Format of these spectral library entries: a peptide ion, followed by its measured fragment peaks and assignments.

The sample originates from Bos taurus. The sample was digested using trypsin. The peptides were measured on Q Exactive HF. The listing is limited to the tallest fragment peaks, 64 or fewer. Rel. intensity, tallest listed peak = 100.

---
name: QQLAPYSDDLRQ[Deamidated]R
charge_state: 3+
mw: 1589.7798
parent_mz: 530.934
masses: [110.071, 115.338, 120.082, 129.102, 130.086, 131.291, 133.061, 136.076, 147.113, 171.842, 172.379, 175.119, 191.205, 201.124, 212.976, 235.144, 239.115, 240.098, 287.177, 313.058, 325.187, 344.687, 352.194, 353.182, 444.193, 463.194, 524.930, 527.249, 575.779, 611.293, 667.836, 668.336, 800.398, 1420.641]
heights: [13, 9, 13, 24, 11, 9, 33, 29, 19, 9, 9, 21, 11, 10, 18, 24, 13, 28, 41, 10, 11, 14, 11, 24, 39, 10, 36, 13, 100, 26, 20, 21, 32, 10]
assignment: [null, null, null, null, null, null, null, "immonium Y", null, null, null, "y1", null, null, null, null, "b2-H2O", "b2-NH3", "y4^2", null, null, "y5^2", "b3-H2O", "b3-NH3", null, null, "precursor-H2O^3", "y8^2", "y9^2", "y10^2", "y11^2", "y11^2 iso1", null, null]
ID confidence: confident, 98%

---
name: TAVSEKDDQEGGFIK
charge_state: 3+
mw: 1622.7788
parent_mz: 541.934
masses: [120.081, 129.103, 130.086, 133.494, 145.097, 147.113, 147.947, 148.877, 173.092, 212.955, 212.975, 233.962, 241.210, 250.659, 260.197, 263.153, 278.152, 303.560, 367.237, 412.546, 451.186, 462.203, 472.828, 506.975, 521.311, 568.789, 676.820, 726.353, 726.857, 762.369, 1008.457]
heights: [33, 57, 14, 12, 100, 49, 12, 12, 75, 17, 28, 12, 11, 12, 13, 15, 13, 17, 13, 13, 12, 13, 14, 14, 15, 20, 46, 41, 46, 18, 18]
assignment: ["immonium F", "y1-H2O", "y1-NH3", null, "a2", "y1", null, null, "b2", null, null, null, null, null, "y2", null, null, null, null, null, null, null, null, null, "y5", "y10^2", "y12^2", "y13^2", "y13^2 iso1", null, "y9"]
ID confidence: confident, 99%

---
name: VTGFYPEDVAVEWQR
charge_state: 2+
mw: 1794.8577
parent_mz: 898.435
masses: [136.076, 136.647, 141.830, 172.975, 201.124, 240.135, 276.135, 303.558, 306.145, 377.217, 405.216, 441.211, 469.209, 524.415, 540.280, 594.914, 614.799, 615.293, 618.300, 734.345, 788.403, 887.473, 1002.496, 1077.528, 1228.598, 1391.655]
heights: [18, 7, 6, 6, 12, 11, 9, 9, 14, 22, 11, 7, 15, 6, 9, 6, 13, 8, 13, 7, 22, 16, 10, 7, 100, 15]
assignment: ["immonium Y", null, null, null, "b2", "b3-H2O", null, null, "int(TGF)", "a4", "b4", null, "int(TGFY)", null, null, null, "y10^2", null, "y4", null, "y6", "y7", "y8", null, "y10", "y11"]
ID confidence: confident, 99%

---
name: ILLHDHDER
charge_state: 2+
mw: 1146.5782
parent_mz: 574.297
masses: [84.045, 84.081, 86.097, 99.365, 105.697, 105.851, 110.071, 114.055, 129.103, 129.848, 136.075, 173.127, 175.119, 190.297, 199.181, 212.957, 212.982, 223.154, 227.152, 227.175, 235.070, 251.149, 253.092, 286.151, 304.099, 304.162, 364.232, 366.177, 395.664, 404.670, 419.188, 449.325, 461.212, 477.317, 505.176, 517.754, 556.247, 565.279, 592.343, 618.260, 671.273, 678.346, 731.341, 808.331, 844.432, 921.414, 1034.484]
heights: [3, 4, 44, 3, 2, 2, 22, 3, 6, 2, 5, 3, 16, 3, 40, 10, 6, 5, 4, 38, 4, 7, 10, 3, 4, 100, 3, 8, 6, 46, 6, 3, 43, 4, 12, 22, 35, 3, 8, 9, 31, 4, 4, 38, 19, 27, 4]
assignment: ["immonium E-H2O", null, "immonium L/I", null, null, null, "immonium H", null, null, null, null, null, "y1", null, "a2", null, null, "int(LH-CO)", null, "b2", null, "int(LH)", "int(HD)", "y2-H2O", null, "y2", "int(LLH)", "int(LHD)", "y6-H2O^2", "y6^2", "y3", "a4", "y7^2", "b4", "int(HDHD)", "y8^2", "y4", null, "b5", null, "y5", null, null, "y6", "b7", "y7", null]
ID confidence: confident, 99%